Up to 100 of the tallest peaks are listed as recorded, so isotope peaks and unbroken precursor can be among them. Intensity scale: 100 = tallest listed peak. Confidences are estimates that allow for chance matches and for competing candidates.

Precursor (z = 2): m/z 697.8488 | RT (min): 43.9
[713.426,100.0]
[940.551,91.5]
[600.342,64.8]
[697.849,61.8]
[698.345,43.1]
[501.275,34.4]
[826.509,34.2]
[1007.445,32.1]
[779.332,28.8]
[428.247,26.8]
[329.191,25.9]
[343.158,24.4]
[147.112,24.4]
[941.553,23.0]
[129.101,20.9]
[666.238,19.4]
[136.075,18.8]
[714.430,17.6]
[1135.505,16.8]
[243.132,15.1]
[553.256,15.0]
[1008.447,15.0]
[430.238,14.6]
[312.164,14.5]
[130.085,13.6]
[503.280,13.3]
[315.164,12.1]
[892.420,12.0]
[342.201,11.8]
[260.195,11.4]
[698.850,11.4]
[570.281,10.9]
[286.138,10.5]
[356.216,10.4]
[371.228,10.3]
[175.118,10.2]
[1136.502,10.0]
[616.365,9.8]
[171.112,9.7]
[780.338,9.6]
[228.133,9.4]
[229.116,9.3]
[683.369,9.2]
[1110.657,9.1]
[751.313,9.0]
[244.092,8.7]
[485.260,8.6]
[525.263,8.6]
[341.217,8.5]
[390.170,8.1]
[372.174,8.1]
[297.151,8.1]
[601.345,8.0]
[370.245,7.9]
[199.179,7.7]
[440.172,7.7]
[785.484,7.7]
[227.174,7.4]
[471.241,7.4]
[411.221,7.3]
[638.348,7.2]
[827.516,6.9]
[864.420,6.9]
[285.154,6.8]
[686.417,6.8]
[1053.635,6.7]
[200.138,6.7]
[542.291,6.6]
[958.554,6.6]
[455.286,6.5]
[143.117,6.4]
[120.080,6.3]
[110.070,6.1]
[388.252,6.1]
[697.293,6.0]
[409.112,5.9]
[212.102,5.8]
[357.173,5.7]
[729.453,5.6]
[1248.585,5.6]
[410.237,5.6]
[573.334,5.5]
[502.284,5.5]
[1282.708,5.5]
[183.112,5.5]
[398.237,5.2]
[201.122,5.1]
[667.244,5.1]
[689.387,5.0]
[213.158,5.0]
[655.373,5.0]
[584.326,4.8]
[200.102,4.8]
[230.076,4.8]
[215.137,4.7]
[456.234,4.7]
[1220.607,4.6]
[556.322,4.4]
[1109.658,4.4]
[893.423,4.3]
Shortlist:
#1 M[Oxidation]SGYT[Dehydrated]QIIDQLK: 60%
#2 M[Oxidation]S[Dehydrated]GYTQIIDQLK: 25%
Ions assigned for the leading candidate:
129.10: y1-H2O
130.09: y1-NH3
136.08: immonium Y
147.11: y1
260.20: y2
342.20: internal IID
356.22: y6-H2O++
357.17: internal IDQ
370.25: y3-H2O
371.23: y3-NH3
388.25: y3
503.28: y4
616.37: y5
697.85: precursor++
698.35: precursor++ isotope
698.85: precursor++ 2nd isotope
729.45: y6
779.33: b7
780.34: b7 isotope
864.42: a8
892.42: b8
893.42: b8 isotope
940.55: y8
941.55: y8 isotope
1007.45: b9
1008.45: b9 isotope
1135.51: b10
1136.50: b10 isotope
1248.59: b11

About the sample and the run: The proteins had been digested by trypsin. Fragmentation: HCD; instrument: Orbitrap Exploris 480.